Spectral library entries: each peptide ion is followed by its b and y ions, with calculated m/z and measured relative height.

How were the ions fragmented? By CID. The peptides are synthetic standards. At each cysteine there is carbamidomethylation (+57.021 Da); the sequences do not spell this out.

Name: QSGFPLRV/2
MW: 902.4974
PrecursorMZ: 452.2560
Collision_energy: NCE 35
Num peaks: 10
216.10 3 b2
242.67 5 y4(2+)
274.19 5 y2
387.27 3 y3
393.72 5 b7(2+)
420.19 7 b4
484.32 100 y4
631.39 1 y5
688.41 8 y6
786.43 2 b7

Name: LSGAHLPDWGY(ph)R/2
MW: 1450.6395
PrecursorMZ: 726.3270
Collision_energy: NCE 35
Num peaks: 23
258.14 1 b3
329.18 1 b4
418.15 6 y2
466.24 16 b5
475.17 4 y3
493.71 2 y7(2+)
517.76 1 b10(2+)
562.24 19 y8(2+)
579.32 54 b6
597.76 4 y9(2+)
626.27 18 y10(2+)
639.27 4 b11(2+)
661.25 48 y4
669.78 11 y11(2+)
676.38 5 b7
776.28 5 y5
791.40 22 b8
873.33 100 y6
977.48 3 b9
986.41 20 y7
1034.51 2 b10
1123.47 5 y8
1277.54 2 b11

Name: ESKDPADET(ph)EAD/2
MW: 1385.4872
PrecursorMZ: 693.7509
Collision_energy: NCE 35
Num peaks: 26
205.08 3 y2
217.08 3 b2
314.65 2 b6(2+)
334.12 2 y3
345.18 8 b3
372.16 6 b7(2+)
460.20 26 b4
515.14 8 y4
527.19 9 b9(2+)
557.26 21 b5
585.71 45 y10(2+)
591.71 34 b10(2+)
627.23 50 b11(2+)
628.29 38 b6
629.23 20 y11(2+)
644.18 100 y5
743.32 14 b7
759.21 16 y6
830.25 5 y7
872.36 14 b8
927.30 33 y8
1042.32 24 y9
1053.38 8 b9
1170.42 5 y10
1182.42 10 b10
1257.45 2 y11

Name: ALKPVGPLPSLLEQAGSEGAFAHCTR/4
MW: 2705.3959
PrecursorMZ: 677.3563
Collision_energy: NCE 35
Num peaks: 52
332.21 5 b7(2+)
388.76 6 b8(2+)
431.70 1 y7(2+)
436.20 2 y3
437.28 2 b9(2+)
460.21 2 y8(2+)
464.54 3 y13(3+)
480.80 1 b10(2+)
507.56 2 y14(3+)
509.34 2 b5
524.74 2 y9(2+)
537.34 6 b11(2+)
545.25 5 y15(3+)
566.37 6 b6
568.25 5 y10(2+)
573.26 3 y4
582.95 4 y16(3+)
593.88 6 b12(2+)
596.76 24 y11(2+)
611.96 3 y17(3+)
632.28 21 y12(2+)
644.29 100 y5
658.40 11 b13(2+)
663.42 6 b7
696.31 18 y13(2+)
714.35 3 y20(3+)
722.43 3 b14(2+)
733.36 3 y21(3+)
757.95 12 b15(2+)
760.83 42 y14(2+)
766.38 9 y22(3+)
776.50 26 b8
786.46 2 b16(2+)
791.36 2 y6
798.73 12 y23(3+)
811.09 3 b24(3+)
817.37 37 y15(2+)
829.98 3 b17(2+)
841.43 11 y24(3+)
844.77 2 b25(3+)
862.40 1 y7
873.56 4 b9
894.50 3 b18(2+)
917.43 8 y17(2+)
919.42 2 y8
923.01 4 b19(2+)
958.53 3 b20(2+)
960.59 2 b10
965.96 36 y18(2+)
1022.50 1 y19(2+)
1073.67 2 b11
1186.76 1 b12

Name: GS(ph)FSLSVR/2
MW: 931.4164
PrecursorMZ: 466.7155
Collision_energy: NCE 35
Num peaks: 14
175.12 17 y1
225.03 8 b2
274.19 40 y2
354.71 9 y6(2+)
361.22 100 y3
372.10 4 b3
438.20 10 y7(2+)
459.13 5 b4
474.30 64 y4
561.34 45 y5
572.21 12 b5
659.24 3 b6
708.40 20 y6
758.31 8 b7

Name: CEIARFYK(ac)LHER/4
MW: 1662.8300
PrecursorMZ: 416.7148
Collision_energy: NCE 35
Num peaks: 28
175.12 4 y1
221.11 4 y3(2+)
242.14 1 y5(3+)
277.66 1 y4(2+)
290.08 6 b2
304.16 5 y2
315.66 2 b5(2+)
345.52 1 y7(3+)
362.71 3 y5(2+)
370.85 3 b8(3+)
389.19 4 b6(2+)
397.55 82 y8(3+)
403.16 2 b3
408.55 2 b9(3+)
421.23 6 y9(3+)
441.22 8 y3
444.24 3 y6(2+)
454.23 3 b10(3+)
458.93 100 y10(3+)
470.72 6 b7(2+)
474.20 1 b4
497.25 4 b11(3+)
501.94 23 y11(3+)
517.77 7 y7(2+)
554.30 5 y4
555.77 3 b8(2+)
595.83 9 y8(2+)
631.34 3 y9(2+)

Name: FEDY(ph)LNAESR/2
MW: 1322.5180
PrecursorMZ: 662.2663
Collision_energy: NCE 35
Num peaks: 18
262.15 27 y2
277.12 23 b2
391.19 33 y3
392.15 13 b3
462.23 33 y4
524.21 16 y8(2+)
576.27 54 y5
588.73 10 y9(2+)
635.17 29 b4
689.36 35 y6
748.26 18 b5
862.30 13 b6
932.39 21 y7
933.34 17 b7
1047.41 100 y8
1062.38 14 b8
1149.41 4 b9
1176.46 3 y9

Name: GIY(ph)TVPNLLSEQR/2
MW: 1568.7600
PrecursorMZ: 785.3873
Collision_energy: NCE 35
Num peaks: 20
303.18 1 y2
414.14 6 b3
432.22 2 y3
515.19 5 b4
519.25 12 y4
578.82 4 y10(2+)
614.26 15 b5
632.34 7 y5
700.33 5 y11(2+)
745.42 2 y6
756.88 2 y12(2+)
859.46 2 y7
938.44 4 b8
956.52 100 y8
1051.52 7 b9
1055.58 5 y9
1138.55 1 b10
1156.63 6 y10
1267.60 1 b11
1395.66 1 b12